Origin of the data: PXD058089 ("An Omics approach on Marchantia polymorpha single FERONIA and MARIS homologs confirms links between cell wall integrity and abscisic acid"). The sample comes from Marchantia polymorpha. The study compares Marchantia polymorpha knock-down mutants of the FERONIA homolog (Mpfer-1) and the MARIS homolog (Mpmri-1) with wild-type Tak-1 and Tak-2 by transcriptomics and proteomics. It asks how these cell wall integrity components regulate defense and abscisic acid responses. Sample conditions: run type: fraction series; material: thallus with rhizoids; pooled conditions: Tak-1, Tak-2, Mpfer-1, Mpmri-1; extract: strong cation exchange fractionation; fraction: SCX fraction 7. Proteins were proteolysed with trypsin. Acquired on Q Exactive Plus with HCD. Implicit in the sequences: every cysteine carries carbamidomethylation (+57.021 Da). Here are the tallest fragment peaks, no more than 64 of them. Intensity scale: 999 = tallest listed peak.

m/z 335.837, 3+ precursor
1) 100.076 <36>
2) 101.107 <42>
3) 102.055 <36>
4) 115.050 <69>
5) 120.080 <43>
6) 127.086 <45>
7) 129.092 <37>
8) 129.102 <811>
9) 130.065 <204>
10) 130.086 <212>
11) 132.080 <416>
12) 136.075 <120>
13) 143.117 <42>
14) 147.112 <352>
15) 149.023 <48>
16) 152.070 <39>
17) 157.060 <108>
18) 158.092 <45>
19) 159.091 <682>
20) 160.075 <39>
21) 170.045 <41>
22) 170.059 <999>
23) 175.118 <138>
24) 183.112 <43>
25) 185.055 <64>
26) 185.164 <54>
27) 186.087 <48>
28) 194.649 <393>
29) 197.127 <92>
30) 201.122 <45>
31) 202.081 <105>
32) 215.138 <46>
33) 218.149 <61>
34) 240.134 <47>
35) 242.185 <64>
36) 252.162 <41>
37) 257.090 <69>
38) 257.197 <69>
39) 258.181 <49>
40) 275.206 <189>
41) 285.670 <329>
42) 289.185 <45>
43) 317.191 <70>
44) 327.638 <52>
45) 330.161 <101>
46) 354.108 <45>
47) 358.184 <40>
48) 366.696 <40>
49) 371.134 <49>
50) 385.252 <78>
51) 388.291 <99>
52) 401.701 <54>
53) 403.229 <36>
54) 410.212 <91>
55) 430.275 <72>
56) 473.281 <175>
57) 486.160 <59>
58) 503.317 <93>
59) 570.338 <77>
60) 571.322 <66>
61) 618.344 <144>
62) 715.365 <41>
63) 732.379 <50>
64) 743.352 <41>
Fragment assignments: y1-H2O (129.102) | W immonium (159.091) | y3++ (194.649) | y1 (147.112) | y1-NH3 (130.086) | y2 (275.206) | y5 (618.344) | precursor-NH3+++ (330.161) | y3 (388.291) | y4 (503.317) | y7++ (410.212) | y2-H2O (257.197) | b4-NH3 (486.160) | y7-NH3++ (401.701) | y6 (732.379) | b3-NH3 (371.134) | y2-NH3 (258.181) | K immonium (101.107) | y4++ (252.162) | y6-NH3 (715.365) | y6++ (366.696) | y6-NH3++ (358.184)
Top candidate: WSNDDLKK
Est. probability: 99%
Other contenders: n/a
Modifications: none
Chemical formula: C44H68N12O15
Theoretical neutral mass: 1004.4927 Da
Share of listed intensity explained: 46%
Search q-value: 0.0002
Measured neutral mass: 1004.489 Da